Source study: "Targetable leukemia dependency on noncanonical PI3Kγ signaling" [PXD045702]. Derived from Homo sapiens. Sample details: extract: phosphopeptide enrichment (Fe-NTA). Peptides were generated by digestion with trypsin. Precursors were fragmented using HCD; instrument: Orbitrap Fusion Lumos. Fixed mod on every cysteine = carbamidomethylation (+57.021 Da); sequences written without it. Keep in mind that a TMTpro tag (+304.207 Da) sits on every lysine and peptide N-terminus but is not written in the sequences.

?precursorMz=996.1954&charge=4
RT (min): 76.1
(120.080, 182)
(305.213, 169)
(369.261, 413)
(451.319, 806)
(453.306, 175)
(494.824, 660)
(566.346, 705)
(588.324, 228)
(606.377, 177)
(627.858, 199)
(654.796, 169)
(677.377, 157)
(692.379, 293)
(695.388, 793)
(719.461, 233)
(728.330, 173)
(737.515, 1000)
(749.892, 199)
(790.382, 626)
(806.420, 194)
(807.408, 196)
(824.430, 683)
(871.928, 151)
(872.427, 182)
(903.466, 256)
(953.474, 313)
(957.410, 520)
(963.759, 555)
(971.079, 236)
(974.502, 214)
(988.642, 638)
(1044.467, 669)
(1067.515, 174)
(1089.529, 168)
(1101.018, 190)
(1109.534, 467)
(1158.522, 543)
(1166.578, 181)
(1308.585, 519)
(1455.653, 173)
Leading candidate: KPAT(ph)PAEDDEDDDIDLFGS(ph)DNEEEDK, near certain
Mods: phosphorylation on T4 and phosphorylation on S19
Chemical formula: C143[13C]21H254N32[15N]6O71P2
Theoretical neutral mass: 3980.7435 Da
Matched intensity: 77%
Source protein: Elongation factor 1-delta (EEF1D, P29692)
Location: 144-169
Measured neutral mass: 3980.752 Da
Fragment ions:
(120.080, 182) imm. F
(305.213, 169) tag ion
(369.261, 413) b1^2+
(451.319, 806) y1
(453.306, 175) b3^2+
(494.824, 660) b4-H3PO4^2+
(566.346, 705) y2
(588.324, 228) unassigned
(606.377, 177) unassigned
(627.858, 199) b6^2+
(654.796, 169) y9-H3PO4^2+
(677.377, 157) y3-H2O
(692.379, 293) b7^2+
(695.388, 793) y3
(719.461, 233) unassigned
(728.330, 173) y10-H3PO4^2+
(737.515, 1000) b1
(749.892, 199) b8^2+
(790.382, 626) unassigned
(806.420, 194) y4-H2O
(807.408, 196) b9^2+
(824.430, 683) y4
(871.928, 151) b10^2+
(872.427, 182) b10^2+ M+1
(903.466, 256) unassigned
(953.474, 313) y5
(957.410, 520) unassigned
(963.759, 555) unassigned
(971.079, 236) unassigned
(974.502, 214) unassigned
(988.642, 638) b4-H3PO4
(1044.467, 669) b13^2+
(1067.515, 174) y6
(1089.529, 168) unassigned
(1101.018, 190) b14^2+
(1109.534, 467) b15-H3PO4^2+
(1158.522, 543) b15^2+
(1166.578, 181) unassigned
(1308.585, 519) y9-H3PO4
(1455.653, 173) y10-H3PO4